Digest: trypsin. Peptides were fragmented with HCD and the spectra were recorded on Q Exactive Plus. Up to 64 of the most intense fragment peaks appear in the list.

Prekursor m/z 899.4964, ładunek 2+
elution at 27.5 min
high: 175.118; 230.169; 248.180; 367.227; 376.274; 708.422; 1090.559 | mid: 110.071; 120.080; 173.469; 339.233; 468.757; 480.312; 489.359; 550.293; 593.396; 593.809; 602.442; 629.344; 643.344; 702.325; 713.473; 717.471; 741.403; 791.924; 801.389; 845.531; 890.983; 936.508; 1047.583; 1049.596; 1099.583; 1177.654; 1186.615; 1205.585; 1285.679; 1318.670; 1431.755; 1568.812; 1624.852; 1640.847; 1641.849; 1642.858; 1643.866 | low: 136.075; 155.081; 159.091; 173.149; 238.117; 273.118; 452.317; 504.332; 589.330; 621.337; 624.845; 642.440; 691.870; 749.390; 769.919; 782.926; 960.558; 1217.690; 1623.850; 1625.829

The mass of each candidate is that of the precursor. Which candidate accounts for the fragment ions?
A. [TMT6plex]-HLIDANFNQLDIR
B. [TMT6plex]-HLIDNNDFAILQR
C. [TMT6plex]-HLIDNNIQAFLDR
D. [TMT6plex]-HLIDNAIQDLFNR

The answer is C, [TMT6plex]-HLIDNNIQAFLDR. Count the b and y ions that match: 10 for A, 13 for B, 19 for C and 10 for D.

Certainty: 0.99
Assignments: 230.169 = intact tag; 1090.559 = y(9); 367.227 = b(1); 175.118 = y(1); 708.422 = b(4); 1431.755 = y(12); 480.312 = b(2); 1318.670 = y(11); 1205.585 = y(10); 890.983 = precursor-NH3(2+); 339.233 = a(1); 936.508 = b(6); 550.293 = y(4); 593.396 = b(3); 120.080 = immonium F; 1049.596 = b(7); 468.757 = b(6)(2+); 110.071 = immonium H; 1624.852 = b(12)+i; 1177.654 = b(8); 452.317 = a(2); 589.330 = b(8)(2+); 624.845 = b(9)(2+); 1623.850 = b(12); 273.118 = y(2)-NH3; 621.337 = y(5); 749.390 = y(6)